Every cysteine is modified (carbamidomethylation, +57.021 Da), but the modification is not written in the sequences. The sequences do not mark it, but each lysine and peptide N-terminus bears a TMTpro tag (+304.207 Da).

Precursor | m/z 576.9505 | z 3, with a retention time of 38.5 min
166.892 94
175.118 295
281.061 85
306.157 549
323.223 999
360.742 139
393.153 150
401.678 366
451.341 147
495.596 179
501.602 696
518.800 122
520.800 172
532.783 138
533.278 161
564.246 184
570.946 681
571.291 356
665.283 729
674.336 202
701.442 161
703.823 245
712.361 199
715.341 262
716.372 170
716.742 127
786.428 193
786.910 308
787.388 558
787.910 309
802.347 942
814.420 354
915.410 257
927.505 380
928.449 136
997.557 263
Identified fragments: 802.347 (y(6)); 665.283 (y(5)); 570.946 (prec-H2O+++); 306.157 (y(2)); 927.505 (b(6)); 401.678 (y(6)++); 814.420 (b(5)); 175.118 (y(1)); 712.361 (b(10)++); 786.428 (a(5)); 564.246 (y(4)); 532.783 (b(7)++)
Best hit: Q[Ammonia-loss]DPSVLHTEEMR
Assignment confidence: medium
Observed mass: 1727.830 Da

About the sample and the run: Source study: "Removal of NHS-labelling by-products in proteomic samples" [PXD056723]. Species in the dataset: Homo sapiens and Bos taurus. Conditions of this sample: strain: Expi293; material: cell line tryptic peptides; treatment: Tris quench. The peptides result from digestion with trypsin. Instrument: Orbitrap Ascend; fragmentation: HCD.